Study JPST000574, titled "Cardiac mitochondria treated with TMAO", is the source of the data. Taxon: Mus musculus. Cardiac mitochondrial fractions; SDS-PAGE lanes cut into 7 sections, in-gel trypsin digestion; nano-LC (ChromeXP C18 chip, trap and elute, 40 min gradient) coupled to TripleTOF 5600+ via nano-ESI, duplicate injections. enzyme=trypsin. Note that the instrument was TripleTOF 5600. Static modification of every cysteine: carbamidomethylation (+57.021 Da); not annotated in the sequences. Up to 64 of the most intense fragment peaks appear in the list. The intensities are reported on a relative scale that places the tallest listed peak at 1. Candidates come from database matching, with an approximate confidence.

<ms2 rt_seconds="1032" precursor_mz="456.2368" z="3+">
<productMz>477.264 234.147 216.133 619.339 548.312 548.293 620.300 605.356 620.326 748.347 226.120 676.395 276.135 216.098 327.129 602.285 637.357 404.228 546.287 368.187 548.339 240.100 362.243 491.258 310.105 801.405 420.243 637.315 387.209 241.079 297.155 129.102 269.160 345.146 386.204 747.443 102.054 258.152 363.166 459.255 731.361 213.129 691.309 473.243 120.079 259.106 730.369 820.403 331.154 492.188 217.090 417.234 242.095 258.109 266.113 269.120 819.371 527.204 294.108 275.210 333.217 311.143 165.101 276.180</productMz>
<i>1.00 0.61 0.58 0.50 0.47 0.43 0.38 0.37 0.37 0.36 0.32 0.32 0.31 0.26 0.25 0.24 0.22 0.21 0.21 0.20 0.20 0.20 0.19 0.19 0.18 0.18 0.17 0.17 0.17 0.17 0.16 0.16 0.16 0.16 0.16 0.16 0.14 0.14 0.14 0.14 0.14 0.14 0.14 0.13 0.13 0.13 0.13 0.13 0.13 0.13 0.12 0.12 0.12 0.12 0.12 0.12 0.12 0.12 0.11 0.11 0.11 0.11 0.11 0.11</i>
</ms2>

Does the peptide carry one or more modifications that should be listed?
No, nothing to report.

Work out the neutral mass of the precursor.
1365.689 Da, obtained as 3 × (m/z − 1.00728).

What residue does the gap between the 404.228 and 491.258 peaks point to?
A gap of 87.030 fits serine (S), residue mass 87.032.

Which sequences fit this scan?
- KFQSEQAAGSVSK, 0.99

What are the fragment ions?
y(5) = 477.264, y(2) = 234.147, y(2)-H2O = 216.133, y(7) = 619.339, y(6) = 548.312, b(5) = 620.300, int. AGS = 216.098, b(5)-H2O = 602.285, b(3) = 404.228, b(4) = 491.258, y(4) = 420.243, b(3)-NH3 = 387.209, y(1)-H2O = 129.102, immonium E = 102.054, int. FQS = 363.166, y(5)-H2O = 459.255, b(4)-H2O = 473.243, immonium F = 120.079, y(8)-NH3 = 730.369, y(3) = 333.217